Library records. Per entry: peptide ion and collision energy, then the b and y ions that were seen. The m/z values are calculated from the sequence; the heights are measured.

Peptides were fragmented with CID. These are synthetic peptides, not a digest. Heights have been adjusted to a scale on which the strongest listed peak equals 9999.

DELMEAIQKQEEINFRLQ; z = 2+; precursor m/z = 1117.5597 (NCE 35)
358.161 = 900 b(3); 416.262 = 1200 y(3); 489.201 = 700 b(4)
563.330 = 1400 y(4); 588.804 = 100 y(9)(2+); 618.244 = 800 b(5)
652.852 = 700 y(10)(2+); 658.314 = 300 b(11)(2+); 677.373 = 4799 y(5)
689.281 = 3701 b(6); 716.881 = 100 y(11)(2+); 722.835 = 200 b(12)(2+)
773.423 = 1400 y(12)(2+); 779.377 = 200 b(13)(2+); 790.457 = 4099 y(6)
802.365 = 3200 b(7); 808.941 = 4199 y(13)(2+); 836.398 = 200 b(14)(2+)
873.463 = 1999 y(14)(2+); 909.933 = 800 b(15)(2+); 919.500 = 4899 y(7)
930.424 = 1999 b(8); 938.983 = 1200 y(15)(2+); 987.983 = 6401 b(16)(2+)
995.525 = 4399 y(16)(2+); 1044.525 = 7402 b(17)(2+); 1048.542 = 5400 y(8)
1058.519 = 600 b(9); 1060.046 = 9999 y(17)(2+); 1176.601 = 8197 y(9)
1186.577 = 2300 b(10); 1304.696 = 6899 y(10); 1315.620 = 1899 b(11)
1432.754 = 7099 y(11); 1444.662 = 1400 b(12); 1545.838 = 2700 y(12)
1557.746 = 1200 b(13); 1616.875 = 1600 y(13); 1671.789 = 500 b(14)
1745.918 = 700 y(14); 1818.858 = 400 b(15); 1876.959 = 200 y(15)

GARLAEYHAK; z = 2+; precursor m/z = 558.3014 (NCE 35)
449.730 = 800 b(8)(2+); 469.288 = 200 b(5); 485.249 = 800 b(9)(2+)
494.272 = 400 y(8)(2+); 518.272 = 300 y(4); 529.791 = 9999 y(9)(2+)
598.331 = 400 b(6); 761.394 = 300 b(7); 898.453 = 200 b(8)
969.490 = 100 b(9)

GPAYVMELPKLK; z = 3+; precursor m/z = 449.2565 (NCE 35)
155.081 = 800 b(2); 226.119 = 700 b(3); 243.176 = 300 y(4)(2+)
299.718 = 500 y(5)(2+); 389.182 = 500 b(4); 429.760 = 700 y(7)(2+)
479.294 = 1999 y(8)(2+); 485.345 = 1700 y(4); 488.250 = 400 b(5)
560.825 = 8197 y(9)(2+); 596.344 = 9999 y(10)(2+); 598.429 = 500 y(5)
619.291 = 100 b(6); 727.471 = 500 y(6); 748.333 = 700 b(7)
858.512 = 400 y(7)

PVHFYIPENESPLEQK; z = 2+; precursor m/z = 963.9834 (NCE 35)
334.187 = 300 b(3); 481.256 = 500 b(4); 614.351 = 600 y(5)
644.319 = 1999 b(5); 701.383 = 500 y(6); 757.403 = 5497 b(6)
830.425 = 100 y(7); 865.923 = 2300 y(14)(2+); 890.931 = 200 b(15)(2+)
915.457 = 100 y(15)(2+); 944.468 = 400 y(8); 983.499 = 200 b(8)
1073.511 = 100 y(9); 1170.564 = 9999 y(10); 1226.584 = 500 b(10)
1283.648 = 2099 y(11); 1313.616 = 600 b(11); 1446.711 = 1800 y(12)
1523.753 = 100 b(13); 1593.780 = 1100 y(13); 1652.796 = 500 b(14)

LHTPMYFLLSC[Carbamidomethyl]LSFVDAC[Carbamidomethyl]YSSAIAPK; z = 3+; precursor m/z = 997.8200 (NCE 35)
315.203 = 1400 y(3); 428.287 = 200 y(4); 499.324 = 300 y(5)
502.257 = 200 b(8)(2+); 534.263 = 200 y(10)(2+); 558.799 = 200 b(9)(2+)
586.356 = 700 y(6); 641.311 = 500 y(12)(2+); 673.388 = 1300 y(7)
682.331 = 300 b(11)(2+); 714.845 = 300 y(13)(2+); 738.873 = 300 b(12)(2+)
743.354 = 200 b(6); 758.361 = 200 y(14)(2+); 782.389 = 600 b(13)(2+)
814.903 = 200 y(15)(2+); 836.451 = 1600 y(8); 855.923 = 1000 b(14)(2+)
890.423 = 200 b(7); 894.918 = 200 y(16)(2+); 905.457 = 1700 b(15)(2+)
938.434 = 700 y(17)(2+); 962.970 = 800 b(16)(2+); 1003.507 = 200 b(8)
1051.518 = 100 y(19)(2+); 1067.519 = 1300 y(10); 1078.504 = 900 b(18)(2+)
1116.591 = 900 b(9); 1125.053 = 300 y(20)(2+); 1160.036 = 300 b(19)(2+)
1182.546 = 3100 y(11); 1203.623 = 1200 b(10); 1206.584 = 200 y(21)(2+)
1247.068 = 500 b(21)(2+); 1272.105 = 300 y(22)(2+); 1281.614 = 1899 y(12)
1282.587 = 2900 b(22)(2+); 1320.631 = 900 y(23)(2+); 1339.129 = 9999 b(23)(2+)
1363.654 = 300 b(11); 1371.155 = 200 y(24)(2+); 1374.647 = 7699 b(24)(2+)
1423.174 = 100 b(25)(2+); 1428.683 = 600 y(13); 1476.738 = 300 b(12)
1515.715 = 600 y(14); 1809.907 = 200 b(15)

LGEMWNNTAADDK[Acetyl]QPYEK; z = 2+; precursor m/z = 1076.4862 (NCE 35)
431.196 = 400 b(4); 439.219 = 400 y(3); 536.271 = 9999 y(4)
617.275 = 800 b(5); 654.309 = 200 y(11)(2+); 664.330 = 900 y(5)
731.318 = 800 b(6); 768.352 = 100 y(13)(2+); 834.436 = 2600 y(6)
845.361 = 700 b(7); 861.392 = 1600 y(14)(2+); 926.912 = 700 y(15)(2+)
946.409 = 600 b(8); 949.463 = 3000 y(7); 991.433 = 500 y(16)(2+)
1003.433 = 300 b(17)(2+); 1017.446 = 900 b(9); 1019.944 = 400 y(17)(2+)
1064.490 = 3798 y(8); 1088.483 = 200 b(10); 1135.527 = 6098 y(9)
1203.510 = 1500 b(11); 1206.564 = 5000 y(10); 1307.611 = 3000 y(11)
1318.537 = 1100 b(12); 1421.654 = 2400 y(12); 1488.642 = 800 b(13)
1535.697 = 2800 y(13); 1616.701 = 3899 b(14); 1713.754 = 100 b(15)
1721.777 = 800 y(14); 1876.817 = 200 b(16)

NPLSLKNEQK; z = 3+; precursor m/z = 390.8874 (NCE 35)
212.103 = 200 b(2); 259.632 = 200 y(4)(2+); 275.171 = 300 y(2)
323.680 = 400 y(5)(2+); 325.187 = 200 b(3); 327.203 = 200 b(6)(2+)
380.222 = 9999 y(6)(2+); 423.738 = 1600 y(7)(2+); 448.745 = 400 b(8)(2+)
480.280 = 1500 y(8)(2+); 512.775 = 200 b(9)(2+); 518.257 = 400 y(4)
528.806 = 4299 y(9)(2+)

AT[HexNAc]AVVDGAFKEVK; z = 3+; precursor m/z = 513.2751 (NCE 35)
246.181 = 3512 y(2); 376.171 = 1350 b(2); 389.727 = 2701 y(7)(2+)
447.209 = 2432 b(3); 496.774 = 2701 y(9)(2+); 546.277 = 2701 b(4)
582.301 = 9999 b(10)(2+); 645.345 = 270 b(5); 646.822 = 6754 b(11)(2+)
650.387 = 1081 y(5); 778.446 = 3783 y(7); 893.473 = 270 y(8)
992.541 = 540 y(9); 1091.609 = 540 y(10); 1163.594 = 540 b(10)

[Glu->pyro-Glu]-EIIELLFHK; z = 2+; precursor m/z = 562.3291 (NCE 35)
284.172 = 1200 y(2); 338.207 = 3501 b(3); 393.729 = 1000 y(6)(2+)
431.240 = 5097 y(3); 450.271 = 5297 y(7)(2+); 467.250 = 5497 b(4)
544.324 = 9999 y(4); 580.334 = 3899 b(5); 657.408 = 7099 y(5)
693.418 = 1999 b(6); 786.451 = 6098 y(6); 840.487 = 400 b(7)
899.535 = 400 y(7); 977.545 = 1999 b(8)

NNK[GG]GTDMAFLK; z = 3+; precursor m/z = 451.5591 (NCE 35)
147.113 = 1400 y(1); 204.136 = 500 y(3)(2+); 229.093 = 3798 b(2)
236.119 = 2099 b(3)(2+); 239.655 = 400 y(4)(2+); 260.197 = 1100 y(2)
264.630 = 600 b(4)(2+); 305.175 = 1600 y(5)(2+); 315.154 = 2500 b(5)(2+)
362.689 = 3100 y(6)(2+); 372.667 = 3899 b(6)(2+); 407.265 = 9799 y(3)
413.212 = 6498 y(7)(2+); 438.187 = 3701 b(7)(2+); 441.723 = 5600 y(8)(2+)
471.231 = 2199 b(3); 473.706 = 1999 b(8)(2+); 478.302 = 9999 y(4)
528.253 = 1800 b(4); 547.240 = 2300 b(9)(2+); 562.792 = 8900 y(9)(2+)
603.782 = 4099 b(10)(2+); 609.343 = 4799 y(5); 619.814 = 9799 y(10)(2+)
629.300 = 2600 b(5); 724.370 = 4099 y(6); 744.327 = 1100 b(6)
825.417 = 700 y(7); 875.368 = 100 b(7); 882.439 = 1000 y(8)

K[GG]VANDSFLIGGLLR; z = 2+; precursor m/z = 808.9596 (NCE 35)
288.203 = 400 y(2); 342.214 = 1899 b(2); 401.287 = 300 y(3)
413.251 = 1700 b(3); 458.309 = 1200 y(4); 515.330 = 9999 y(5)
527.294 = 600 b(4); 628.414 = 4099 y(6); 642.321 = 1300 b(5)
729.353 = 600 b(6); 741.498 = 2600 y(7); 876.421 = 1000 b(7)
888.567 = 1500 y(8); 975.599 = 3501 y(9); 989.505 = 1600 b(8)
1090.625 = 2300 y(10); 1102.589 = 3798 b(9); 1159.611 = 500 b(10)
1204.668 = 3501 y(11); 1216.632 = 200 b(11); 1275.706 = 8798 y(12)
1329.716 = 400 b(12); 1374.774 = 400 y(13); 1442.800 = 600 b(13)

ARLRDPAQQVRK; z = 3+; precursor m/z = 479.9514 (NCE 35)
249.169 = 625 b(4)(2+); 306.682 = 9999 b(5)(2+); 413.748 = 1562 y(7)(2+)
454.757 = 312 b(8)(2+); 471.262 = 625 y(8)(2+); 530.341 = 312 y(4)
568.320 = 625 b(10)(2+); 605.854 = 625 y(10)(2+); 646.371 = 312 b(11)(2+)
826.489 = 2500 y(7)

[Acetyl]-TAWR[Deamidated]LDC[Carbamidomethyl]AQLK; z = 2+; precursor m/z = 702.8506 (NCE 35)
215.103 = 100 b(2); 260.197 = 1700 y(2); 310.165 = 100 y(5)(2+)
388.255 = 2600 y(3); 401.182 = 3000 b(3); 424.221 = 200 y(7)(2+)
459.293 = 2900 y(4); 473.708 = 700 b(7)(2+); 502.763 = 600 y(8)(2+)
509.227 = 200 b(8)(2+); 558.267 = 2700 b(4); 595.803 = 4499 y(9)(2+)
619.323 = 3401 y(5); 631.322 = 3501 y(10)(2+); 671.351 = 7499 b(5)
734.350 = 9999 y(6); 786.378 = 1400 b(6); 847.434 = 9101 y(7)
946.409 = 900 b(7); 1004.519 = 3200 y(8); 1017.446 = 1500 b(8)
1145.504 = 2400 b(9); 1190.599 = 200 y(9); 1258.589 = 4499 b(10)